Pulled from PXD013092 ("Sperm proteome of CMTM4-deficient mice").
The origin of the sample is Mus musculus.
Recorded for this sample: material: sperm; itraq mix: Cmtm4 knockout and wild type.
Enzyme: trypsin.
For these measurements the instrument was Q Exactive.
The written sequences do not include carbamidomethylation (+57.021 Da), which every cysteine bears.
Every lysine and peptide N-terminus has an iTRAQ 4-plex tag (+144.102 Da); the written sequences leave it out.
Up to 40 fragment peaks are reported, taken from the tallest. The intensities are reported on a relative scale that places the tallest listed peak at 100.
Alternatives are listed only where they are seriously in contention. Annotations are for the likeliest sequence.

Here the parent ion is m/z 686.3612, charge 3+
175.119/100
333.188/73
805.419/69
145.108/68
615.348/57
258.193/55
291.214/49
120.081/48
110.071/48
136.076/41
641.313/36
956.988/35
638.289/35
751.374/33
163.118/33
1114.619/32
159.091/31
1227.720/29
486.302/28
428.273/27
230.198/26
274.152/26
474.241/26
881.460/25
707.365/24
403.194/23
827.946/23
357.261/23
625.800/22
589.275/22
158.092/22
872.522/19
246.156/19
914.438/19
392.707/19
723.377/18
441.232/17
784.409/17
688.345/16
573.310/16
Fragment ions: 175.119 [y1 +R]; 333.188 [y3 +AS]; 805.419 [y7]; 827.946 [y14^2]; 274.152 [b1 +E]; 403.194 [b2 +E]; 589.275 [b3 +W]; 688.345 [b4 +V]; 158.092 [y1-NH3]; 246.156 [a1]; 110.071 [Imm-H]; 120.081 [Imm-F]; 159.091 [Imm-W]; 145.108 [whole tag]
Sequences that fit:
* EEWVSLAHRPFLDASR	highly likely
Mods: only the fixed ones; Elemental formula: C90[13C]3H141N26[15N]O26; Monoisotopic mass: 2056.0612 Da; Bond coverage: 7 of 15; Protein match: Alpha-1,2-mannosyltransferase ALG9 (Alg9, Q8VDI9); Protein's organism: Mus musculus; Observed mass: 2056.062 Da